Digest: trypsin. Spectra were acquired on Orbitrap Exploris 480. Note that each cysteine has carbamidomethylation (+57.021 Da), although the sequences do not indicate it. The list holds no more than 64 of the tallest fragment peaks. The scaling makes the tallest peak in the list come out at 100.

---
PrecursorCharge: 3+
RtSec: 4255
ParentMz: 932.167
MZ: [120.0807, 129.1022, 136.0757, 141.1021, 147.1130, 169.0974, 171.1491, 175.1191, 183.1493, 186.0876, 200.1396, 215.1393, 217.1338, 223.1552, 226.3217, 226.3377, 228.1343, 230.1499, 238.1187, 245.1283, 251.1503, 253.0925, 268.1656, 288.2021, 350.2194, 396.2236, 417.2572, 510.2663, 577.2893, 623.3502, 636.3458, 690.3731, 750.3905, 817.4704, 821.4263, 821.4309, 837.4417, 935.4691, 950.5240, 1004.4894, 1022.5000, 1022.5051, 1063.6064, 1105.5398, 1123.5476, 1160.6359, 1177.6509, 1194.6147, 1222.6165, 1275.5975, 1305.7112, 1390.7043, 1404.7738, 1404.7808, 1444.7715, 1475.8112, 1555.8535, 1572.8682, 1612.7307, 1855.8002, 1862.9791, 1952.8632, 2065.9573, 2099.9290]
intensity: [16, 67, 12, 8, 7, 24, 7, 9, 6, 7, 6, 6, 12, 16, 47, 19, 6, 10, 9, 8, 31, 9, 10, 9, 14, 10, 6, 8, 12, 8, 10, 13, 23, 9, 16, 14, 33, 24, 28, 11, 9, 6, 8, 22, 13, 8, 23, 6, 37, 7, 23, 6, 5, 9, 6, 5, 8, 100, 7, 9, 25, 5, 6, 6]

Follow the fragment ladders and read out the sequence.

The precursor's neutral mass is 2793.479 Da, given m/z 932.167 and charge 3+.

y fragments, read from the C-terminus, starting with one water and one proton (19.018):
y1 147.1130: +128.0952 = K
y? 417.2572: +270.1442 = a gap, perhaps N + R
y? 577.2893: +160.0321 = C(+57.02)
y? 690.3731: +113.0838 = L/I
y? 837.4417: +147.0686 = F
y? 950.5240: +113.0823 = L/I
y? 1063.6064: +113.0824 = L/I
y? 1177.6509: +114.0445 = N
y? 1305.7112: +128.0603 = Q
y? 1404.7808: +99.0696 = V
y? 1475.8112: +71.0304 = A
y? 1572.8682: +97.0570 = P
Last y ion to MH+: 1221.62 = residues left unassigned

In the b series, reading runs from the N-terminus and begins at a proton (1.007):
b2 251.1503: +250.1430 = a gap, perhaps H + L/I
b3 350.2194: +99.0691 = V
b? 636.3458: +286.1264 = residues left unassigned
b? 750.3905: +114.0447 = N
b? 821.4263: +71.0358 = A
b? 935.4691: +114.0428 = N
b? 1022.5000: +87.0309 = S
b? 1123.5476: +101.0476 = T
b? 1222.6165: +99.0689 = V
b? 1390.7043: +168.0878 = a gap, perhaps A + P

Together the steps give (250.1430 Da)V(286.1264 Da)NANSTVPAVQNLLFLC(270.1442 Da)K, with each open stretch written as its mass. Read L as L or I.

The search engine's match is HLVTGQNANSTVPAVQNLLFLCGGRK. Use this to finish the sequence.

250.1430 = HL (calculated 250.143)
286.1264 = TGQ (calculated 286.128)
270.1442 = GGR (calculated 270.144)
Whole peptide: calculated 2793.471 Da, measured 2793.479.

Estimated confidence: 99%
Ions assigned: y(14) at 1572.8682; y(1)-H2O at 129.1022; b(12) at 1222.6165; y(7) at 837.4417; b(2) at 251.1503; y(8) at 950.5240; internal-PA at 169.0974; b(9) at 935.4691; b(7) at 750.3905; y(11) at 1305.7112; y(10) at 1177.6509; b(11)-H2O at 1105.5398; b(8) at 821.4263; imm(F) at 120.0807; a(2) at 223.1552; b(3) at 350.2194; b(11) at 1123.5476; y(6) at 690.3731; b(4)-H2O^2+ at 217.1338; y(5) at 577.2893; b(10)-H2O at 1004.4894; b(6) at 636.3458; internal-PAVQ at 396.2236; internal-VPA at 268.1656; b(10) at 1022.5000; y(12) at 1404.7808; internal-PAVQN at 510.2663; y(9) at 1063.6064; internal-PAVQNL at 623.3502; internal-PA-CO at 141.1021; y(14)-NH3 at 1555.8535; internal-GQ at 186.0876; y(1) at 147.1130; internal-VQ at 228.1343; y(4) at 417.2572; internal-VQ-CO at 200.1396; b(14) at 1390.7043; a(12) at 1194.6147; y(13) at 1475.8112